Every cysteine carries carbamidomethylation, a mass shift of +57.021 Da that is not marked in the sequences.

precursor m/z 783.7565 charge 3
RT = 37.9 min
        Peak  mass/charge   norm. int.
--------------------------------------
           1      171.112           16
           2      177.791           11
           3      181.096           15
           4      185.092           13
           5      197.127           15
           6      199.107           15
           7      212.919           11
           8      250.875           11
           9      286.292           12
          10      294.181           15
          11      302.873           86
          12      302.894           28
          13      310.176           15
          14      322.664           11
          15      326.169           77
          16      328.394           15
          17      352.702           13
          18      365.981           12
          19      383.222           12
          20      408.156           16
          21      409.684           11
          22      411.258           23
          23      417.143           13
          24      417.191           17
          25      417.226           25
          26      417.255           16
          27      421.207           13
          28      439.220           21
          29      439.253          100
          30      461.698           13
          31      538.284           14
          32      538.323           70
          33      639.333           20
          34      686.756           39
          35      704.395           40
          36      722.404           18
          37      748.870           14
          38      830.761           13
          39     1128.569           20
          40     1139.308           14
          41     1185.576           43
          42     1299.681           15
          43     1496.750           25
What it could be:
1. (+26)-LGEIVTTIPTIGFNVETVEYK: high
Mass error: -1.6 ppm | Observed mass: 2348.248 Da
Explained peaks: 171.112: IG internal; 181.096: PT-H2O internal; 197.127: b2; 199.107: PT internal; 310.176: y2; 326.169: b3; 411.258: a4; 421.207: y3-H2O; 439.220: y3; 439.253: b4; 538.284: y4; 538.323: b5; 639.333: y5; 722.404: b7-H2O; 1128.569: y9; 1185.576: y10; 1496.750: y13

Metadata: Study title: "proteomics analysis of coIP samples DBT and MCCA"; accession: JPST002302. The sample derives from Mus musculus. Sample details: genotype: wild type; treatment: anti-MCCA antibody pull-down. Protease: trypsin. Fragment spectra were generated by HCD and measured on Q Exactive.